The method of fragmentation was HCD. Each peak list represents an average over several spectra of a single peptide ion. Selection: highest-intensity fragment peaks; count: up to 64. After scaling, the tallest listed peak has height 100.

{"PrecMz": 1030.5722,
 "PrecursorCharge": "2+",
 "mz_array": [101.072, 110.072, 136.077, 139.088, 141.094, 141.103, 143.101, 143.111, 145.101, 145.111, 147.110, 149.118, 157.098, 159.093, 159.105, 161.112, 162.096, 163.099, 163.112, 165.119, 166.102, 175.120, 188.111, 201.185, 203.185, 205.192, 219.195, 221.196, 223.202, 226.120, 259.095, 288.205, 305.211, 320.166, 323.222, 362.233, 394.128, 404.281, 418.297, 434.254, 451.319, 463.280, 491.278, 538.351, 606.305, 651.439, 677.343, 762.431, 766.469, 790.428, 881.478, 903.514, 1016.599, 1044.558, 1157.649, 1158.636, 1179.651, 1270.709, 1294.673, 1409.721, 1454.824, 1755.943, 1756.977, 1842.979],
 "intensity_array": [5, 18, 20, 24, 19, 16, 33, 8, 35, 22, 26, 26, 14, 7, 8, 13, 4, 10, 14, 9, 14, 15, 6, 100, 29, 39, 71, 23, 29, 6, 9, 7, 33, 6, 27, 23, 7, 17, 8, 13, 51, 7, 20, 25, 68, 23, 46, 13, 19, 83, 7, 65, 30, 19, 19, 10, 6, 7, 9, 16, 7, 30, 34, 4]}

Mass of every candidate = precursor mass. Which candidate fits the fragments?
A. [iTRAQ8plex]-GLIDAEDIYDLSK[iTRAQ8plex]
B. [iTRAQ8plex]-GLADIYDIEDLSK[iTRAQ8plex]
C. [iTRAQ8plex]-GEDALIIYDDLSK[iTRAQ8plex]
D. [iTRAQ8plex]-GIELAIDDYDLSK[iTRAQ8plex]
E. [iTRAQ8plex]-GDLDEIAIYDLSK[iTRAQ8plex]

C
b and y ions matched: 9 for A, 7 for B, 19 for C, 9 for D and 7 for E.

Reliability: high, 99%
Peak annotations: 790.43 -> b5, 606.31 -> b3, 903.51 -> b6, 451.32 -> y1, 677.34 -> b4, 305.21 -> tag ion, 1016.60 -> b7, 538.35 -> y2, 651.44 -> y3, 362.23 -> b1, 136.08 -> Y immonium, 491.28 -> b2, 766.47 -> y4, 1044.56 -> y6, 1157.65 -> y7, 1409.72 -> b10, 762.43 -> a5, 1158.64 -> y7 13C, 1294.67 -> b9, 394.13 -> int YDD, 1270.71 -> y8, 463.28 -> a2, 881.48 -> y5, 1454.82 -> y10, 1179.65 -> b8